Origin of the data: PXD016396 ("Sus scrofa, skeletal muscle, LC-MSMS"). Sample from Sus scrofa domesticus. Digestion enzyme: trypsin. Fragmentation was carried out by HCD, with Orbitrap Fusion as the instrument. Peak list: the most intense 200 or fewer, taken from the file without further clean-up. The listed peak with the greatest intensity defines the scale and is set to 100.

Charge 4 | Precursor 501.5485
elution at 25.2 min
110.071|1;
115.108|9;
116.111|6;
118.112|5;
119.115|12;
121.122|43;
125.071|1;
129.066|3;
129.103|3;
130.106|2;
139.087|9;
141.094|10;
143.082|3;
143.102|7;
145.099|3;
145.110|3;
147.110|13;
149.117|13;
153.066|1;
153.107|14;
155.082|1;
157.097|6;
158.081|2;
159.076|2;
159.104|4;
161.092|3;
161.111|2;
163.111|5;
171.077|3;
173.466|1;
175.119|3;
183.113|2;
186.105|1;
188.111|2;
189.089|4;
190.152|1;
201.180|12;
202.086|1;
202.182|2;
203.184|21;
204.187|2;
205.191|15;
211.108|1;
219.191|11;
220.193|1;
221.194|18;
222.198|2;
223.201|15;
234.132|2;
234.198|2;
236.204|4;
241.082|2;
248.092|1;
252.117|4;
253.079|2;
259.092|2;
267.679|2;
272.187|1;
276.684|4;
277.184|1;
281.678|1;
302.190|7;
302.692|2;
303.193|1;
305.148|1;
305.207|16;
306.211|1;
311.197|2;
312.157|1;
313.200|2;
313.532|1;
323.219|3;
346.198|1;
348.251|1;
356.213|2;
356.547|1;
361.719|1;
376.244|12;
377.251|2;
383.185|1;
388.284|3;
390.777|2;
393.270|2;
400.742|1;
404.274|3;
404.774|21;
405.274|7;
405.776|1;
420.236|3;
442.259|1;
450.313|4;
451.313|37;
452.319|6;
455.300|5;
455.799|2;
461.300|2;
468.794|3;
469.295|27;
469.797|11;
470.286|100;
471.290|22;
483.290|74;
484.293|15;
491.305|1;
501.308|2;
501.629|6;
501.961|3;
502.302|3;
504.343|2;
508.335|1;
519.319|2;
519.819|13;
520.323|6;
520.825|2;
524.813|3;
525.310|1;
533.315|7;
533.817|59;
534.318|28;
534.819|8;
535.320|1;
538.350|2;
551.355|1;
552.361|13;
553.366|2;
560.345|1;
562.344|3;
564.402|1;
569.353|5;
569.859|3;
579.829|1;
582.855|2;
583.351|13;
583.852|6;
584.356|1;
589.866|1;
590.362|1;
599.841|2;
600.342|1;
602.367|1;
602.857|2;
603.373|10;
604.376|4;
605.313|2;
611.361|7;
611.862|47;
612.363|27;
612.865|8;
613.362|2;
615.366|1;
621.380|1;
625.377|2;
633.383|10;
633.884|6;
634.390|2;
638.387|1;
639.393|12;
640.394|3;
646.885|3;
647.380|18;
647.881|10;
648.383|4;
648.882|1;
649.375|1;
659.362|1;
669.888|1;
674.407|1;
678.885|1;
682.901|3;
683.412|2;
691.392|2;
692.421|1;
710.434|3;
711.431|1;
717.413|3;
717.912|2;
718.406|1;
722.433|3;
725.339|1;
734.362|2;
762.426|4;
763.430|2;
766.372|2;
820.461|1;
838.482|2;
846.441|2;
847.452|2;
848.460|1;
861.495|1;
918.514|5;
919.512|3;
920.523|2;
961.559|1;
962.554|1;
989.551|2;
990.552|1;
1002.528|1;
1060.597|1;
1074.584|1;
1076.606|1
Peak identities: y1 +K(+304.21) 451.313 | y2 +T 552.361 | y2²⁺ 276.684 | y3 +S 639.393 | y4 +A 710.434 | y6 +GA 838.482 | b1 +(+304.21)-A 376.244 | b2²⁺ +K(+304.21) 404.774 | b3²⁺ +E 469.295 | b4²⁺ +E 533.817 | b5²⁺ +V 583.351 | b6²⁺ +G 611.862 | b7²⁺ +A 647.380 | b8²⁺ +A 682.901 | y2-H2O²⁺ 267.679 | y3-H2O 621.380 | y3-H2O²⁺ 311.197 | y4-H2O 692.421 | b4-H2O²⁺ 524.813 | b6-H2O²⁺ 602.857 | b9-H2O²⁺ 717.413 | a1 348.251 | internal-K(+304.21)EE 691.392 | reporter ion 115.108 | reporter ion 116.111 | reporter ion 118.112 | reporter ion 119.115 | reporter ion 121.122 | y2²⁺ M+1 277.184 | b1 M+1 377.251 | b2²⁺ M+1 405.274 | b2²⁺ M+2 405.776 | y1 M+1 452.319 | b3²⁺ M+1 469.797 | b4-H2O²⁺ M+1 525.310 | b4²⁺ M+1 534.318 | b4²⁺ M+2 534.819 | b4²⁺ M+3 535.320 | y2 M+1 553.366 | b5²⁺ M+1 583.852 | b5²⁺ M+2 584.356 | b6²⁺ M+1 612.363 | b6²⁺ M+2 612.865 | b6²⁺ M+3 613.362 | y3 M+1 640.394 | b7²⁺ M+1 647.881 | b7²⁺ M+2 648.383 | b7²⁺ M+3 648.882 | b9-H2O²⁺ M+1 717.912
Candidates:
* (+304.21)-AK(+304.21)EEVGAASTK(+304.21) [0.99]
Modified residues: an iTRAQ 8-plex tag on the N-terminus, an iTRAQ 8-plex tag on K2 and an iTRAQ 8-plex tag on K11 | Theoretical neutral mass: 2002.1827 Da | Mass error: -8.9 ppm | Bonds covered: 10 of 10 | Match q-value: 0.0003 | Protein: Triadin (TRDN, A0A4X1TLS9) | Taxon: Sus scrofa | Order taken from the database: none